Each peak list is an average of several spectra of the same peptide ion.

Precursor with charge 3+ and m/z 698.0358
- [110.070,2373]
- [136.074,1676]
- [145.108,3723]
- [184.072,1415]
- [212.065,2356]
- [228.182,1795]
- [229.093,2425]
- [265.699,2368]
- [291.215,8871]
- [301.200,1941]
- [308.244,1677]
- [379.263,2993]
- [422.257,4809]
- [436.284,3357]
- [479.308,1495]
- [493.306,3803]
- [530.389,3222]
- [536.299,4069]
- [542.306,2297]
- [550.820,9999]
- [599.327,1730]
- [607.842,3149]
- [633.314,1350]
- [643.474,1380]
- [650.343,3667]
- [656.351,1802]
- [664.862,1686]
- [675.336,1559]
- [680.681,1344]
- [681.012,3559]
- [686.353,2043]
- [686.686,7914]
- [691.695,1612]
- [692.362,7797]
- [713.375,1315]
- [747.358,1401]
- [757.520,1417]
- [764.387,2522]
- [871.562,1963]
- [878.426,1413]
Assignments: y1 +K(itraq4) (291.215), y2 +M (422.257), y3 +N (536.299), y4 +N (650.343), y5 +N (764.387), y6 +N (878.426), b2 +(itraq4)-IK(itraq4) (530.389), b2^2 (265.699), b3 +I (643.474), b4 +N (757.520), b4^2 (379.263), b5 +N (871.562), b5^2 (436.284), b6^2 +N (493.306), b7^2 +D (550.820), b8^2 +N (607.842), b9^2 +N (664.862), y4-NH3 (633.314), y5-NH3 (747.358), b7-NH3^2 (542.306), b8-NH3^2 (599.327), b9-NH3^2 (656.351), b10-NH3^2 (713.375), precursor-NH3^3 (692.362), int NN (229.093), tag ion (145.108)
Hits:
* (itraq4)-IK(itraq4)INNNDNNNNNMK(itraq4) (very high)
Theoretical neutral mass: 2091.0857 Da
Matched intensity: 72%
Order not shown by the fragments: I1-K2

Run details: The sample was taken from Plasmodium falciparum. Which fragmentation method? HCD.